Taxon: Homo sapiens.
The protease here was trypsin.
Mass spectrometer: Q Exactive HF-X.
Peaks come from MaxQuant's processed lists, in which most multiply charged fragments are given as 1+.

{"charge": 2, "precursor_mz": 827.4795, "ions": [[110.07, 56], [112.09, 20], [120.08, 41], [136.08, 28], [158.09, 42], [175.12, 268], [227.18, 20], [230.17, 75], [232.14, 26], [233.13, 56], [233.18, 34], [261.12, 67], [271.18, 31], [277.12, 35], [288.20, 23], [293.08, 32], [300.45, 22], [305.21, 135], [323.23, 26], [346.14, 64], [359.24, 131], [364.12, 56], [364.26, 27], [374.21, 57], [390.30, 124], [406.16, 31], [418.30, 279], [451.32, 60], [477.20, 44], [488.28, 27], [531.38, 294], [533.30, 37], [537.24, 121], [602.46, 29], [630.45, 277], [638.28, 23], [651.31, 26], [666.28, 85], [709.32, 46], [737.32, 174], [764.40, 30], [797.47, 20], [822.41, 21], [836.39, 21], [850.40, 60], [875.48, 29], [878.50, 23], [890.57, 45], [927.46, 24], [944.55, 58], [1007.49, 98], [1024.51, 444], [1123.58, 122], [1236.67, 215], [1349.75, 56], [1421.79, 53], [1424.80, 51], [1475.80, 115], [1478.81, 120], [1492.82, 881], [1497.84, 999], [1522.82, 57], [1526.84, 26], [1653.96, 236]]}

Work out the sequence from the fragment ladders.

The uncharged mass of the precursor at m/z 827.4795 (2+) is 1652.944 Da.

y series (read from the C-terminus; start 19.018, water plus a proton):
y1 175.12: +156.10 = R
y2 288.20: +113.08 = L/I
y3 359.24: +71.04 = A
y4 488.28: +129.04 = E
y5 651.31: +163.03 = M(+31.99)
y6 764.40: +113.09 = L/I
y7 927.46: +163.06 = Y
y8 1024.51: +97.05 = P
y9 1123.58: +99.07 = V
y10 1236.67: +113.09 = L/I
End of the y ladder to MH+: 417.28 = L/I with the terminal +304.21

Start at 1.007 (a proton) and follow the b series from the N-terminus:
b1 418.30: +417.29 = L/I with the terminal +304.21
b2 531.38: +113.08 = L/I
b3 630.45: +99.07 = V
b5 890.57: +260.12 = a gap (could be L/I + M(+15.99), or P + Y, in either order)

Result: (+304.21)-LLVPYLM(+31.99)EAIR, 1652.950 Da (calculated). The mass differences alone cannot distinguish L from I.

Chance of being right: 0.90
Fragment annotation:
- 1024.51: y8
- 531.38: b2
- 418.30: b1
- 630.45: b3
- 175.12: y1
- 1653.96: prec
- 1236.67: y10
- 737.32: int(PYLM(+31.99)EA)
- 305.21: intact tag
- 359.24: y3
- 390.30: a1
- 1123.58: y9
- 537.24: int(PYLM(+31.99))
- 1007.49: y8-NH3
- 666.28: int(PYLM(+31.99)E)
- 374.21: int(PYL)
- 364.12: int(M(+31.99)EA)
- 890.57: b5
- 477.20: int(LM(+31.99)EA)
- 158.09: y1-NH3
- 271.18: y2-NH3
- 406.16: int(LM(+31.99)E)
- 764.40: y6
- 602.46: a3
- 136.08: Y immonium
- 488.28: y4
- 651.31: y5
- 927.46: y7
- 288.20: y2
- 112.09: R-NH3 immonium